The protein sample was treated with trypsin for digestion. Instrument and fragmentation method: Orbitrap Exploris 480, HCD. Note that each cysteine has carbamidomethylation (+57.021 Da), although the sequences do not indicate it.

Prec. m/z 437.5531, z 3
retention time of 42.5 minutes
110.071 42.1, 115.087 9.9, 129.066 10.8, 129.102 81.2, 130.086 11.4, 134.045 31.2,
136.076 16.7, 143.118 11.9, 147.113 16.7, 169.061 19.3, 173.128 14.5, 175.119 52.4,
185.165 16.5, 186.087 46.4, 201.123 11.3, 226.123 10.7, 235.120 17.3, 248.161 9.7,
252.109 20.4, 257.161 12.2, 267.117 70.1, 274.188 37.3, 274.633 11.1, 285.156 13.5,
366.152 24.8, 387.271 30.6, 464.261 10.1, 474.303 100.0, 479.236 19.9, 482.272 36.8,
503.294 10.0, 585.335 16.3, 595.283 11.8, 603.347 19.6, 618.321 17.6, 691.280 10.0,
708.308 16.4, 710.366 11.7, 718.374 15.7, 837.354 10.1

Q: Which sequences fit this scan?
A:
#1 GGHNLNDESLVR (secure)

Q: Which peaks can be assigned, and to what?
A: imm. H 110.071 | int SL-CO 173.128 | y1 175.119 | int SL 201.123 | b3 252.109 | y2-NH3 257.161 | y2 274.188 | b4 366.152 | y3 387.271 | y4 474.303 | b5 479.236 | y5-H2O 585.335 | y5 603.347 | b7-NH3 691.280 | b7 708.308 | y6 718.374 | b8 837.354